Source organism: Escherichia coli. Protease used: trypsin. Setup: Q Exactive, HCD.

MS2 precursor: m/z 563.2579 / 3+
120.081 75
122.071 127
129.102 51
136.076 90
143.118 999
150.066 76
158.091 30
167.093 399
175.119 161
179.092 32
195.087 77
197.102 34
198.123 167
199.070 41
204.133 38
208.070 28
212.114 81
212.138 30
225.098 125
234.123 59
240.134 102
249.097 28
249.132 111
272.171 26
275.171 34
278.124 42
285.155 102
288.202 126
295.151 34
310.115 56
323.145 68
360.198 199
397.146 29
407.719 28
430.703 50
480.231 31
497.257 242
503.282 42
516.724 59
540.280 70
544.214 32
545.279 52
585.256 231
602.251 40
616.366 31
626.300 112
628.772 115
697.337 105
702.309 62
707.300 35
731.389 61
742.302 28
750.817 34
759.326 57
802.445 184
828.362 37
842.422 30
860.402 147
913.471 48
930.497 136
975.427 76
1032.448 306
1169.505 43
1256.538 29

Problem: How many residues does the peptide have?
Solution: Residue count: 14.

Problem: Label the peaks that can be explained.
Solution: 175.119 is y1; 360.198 is y3; 497.257 is y4; 249.132 is y4(2+); 626.300 is y5; 697.337 is y6; 860.402 is y7; 430.703 is y7(2+); 975.427 is y8; 1032.448 is y9; 516.724 is y9(2+); 1169.505 is y10; 585.256 is y10(2+); 1256.538 is y11; 628.772 is y11(2+); 702.309 is y12(2+); 759.326 is y13(2+); 285.155 is b2; 828.362 is b7; 158.091 is y1-NH3; 480.231 is y4-NH3; 750.817 is y13-NH3(2+); 143.118 is a1; 167.093 is HG-CO internal; 195.087 is HG internal; 197.102 is SH-CO internal; 225.098 is SH internal; 310.115 is HGD internal; 323.145 is HGQ internal; 397.146 is SHGD internal; 120.081 is imm. F; 136.076 is imm. Y

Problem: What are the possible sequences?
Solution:
#1 [+57.0215]-LNFSHGDYAEHGQR 90%

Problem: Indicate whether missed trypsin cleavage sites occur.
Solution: Missed cleavages: none.

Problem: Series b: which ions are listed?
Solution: b2 and b7.